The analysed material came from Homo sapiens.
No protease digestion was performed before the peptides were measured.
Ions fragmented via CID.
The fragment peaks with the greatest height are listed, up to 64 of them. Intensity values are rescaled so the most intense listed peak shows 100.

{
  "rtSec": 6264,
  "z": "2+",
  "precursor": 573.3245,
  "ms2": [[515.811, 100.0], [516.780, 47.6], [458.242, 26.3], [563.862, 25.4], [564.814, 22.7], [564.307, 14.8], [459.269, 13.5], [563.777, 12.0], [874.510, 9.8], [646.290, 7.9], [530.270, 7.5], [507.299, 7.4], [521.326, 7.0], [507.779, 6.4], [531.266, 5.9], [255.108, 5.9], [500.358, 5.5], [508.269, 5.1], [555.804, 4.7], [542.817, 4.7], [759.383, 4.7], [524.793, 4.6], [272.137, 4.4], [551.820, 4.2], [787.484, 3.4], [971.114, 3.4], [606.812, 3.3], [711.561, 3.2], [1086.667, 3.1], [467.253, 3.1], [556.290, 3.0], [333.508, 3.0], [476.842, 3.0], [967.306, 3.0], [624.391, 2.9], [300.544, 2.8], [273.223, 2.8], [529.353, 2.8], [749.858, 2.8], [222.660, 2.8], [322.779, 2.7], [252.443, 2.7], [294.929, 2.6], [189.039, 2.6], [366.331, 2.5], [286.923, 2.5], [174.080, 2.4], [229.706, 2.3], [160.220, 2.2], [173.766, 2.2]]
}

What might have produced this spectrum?
DRSTWIRVI
Estimated probability: 99%
Could also be: n/a

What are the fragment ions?
255.108 -> b(2)-NH3 | 272.137 -> b(2) | 458.242 -> b(7)++ | 500.358 -> y(4) | 507.299 -> y(8)-NH3++ | 507.779 -> b(8)++ | 515.811 -> y(8)++ | 531.266 -> internal RSTW | 564.814 -> precursor-NH3++ | 646.290 -> b(5) | 759.383 -> b(6) | 787.484 -> y(6) | 874.510 -> y(7)

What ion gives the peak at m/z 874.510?
You are looking at y(7) at m/z 874.510, which corresponds to the last 7 residues (STWIRVI), charge 1+.

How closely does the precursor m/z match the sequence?
The calculated m/z equals 573.3249; accordingly, the error equals -0.7 ppm.

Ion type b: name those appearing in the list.
b2, b5, b6, b7 and b8.

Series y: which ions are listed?
y4, y6, y7 and y8.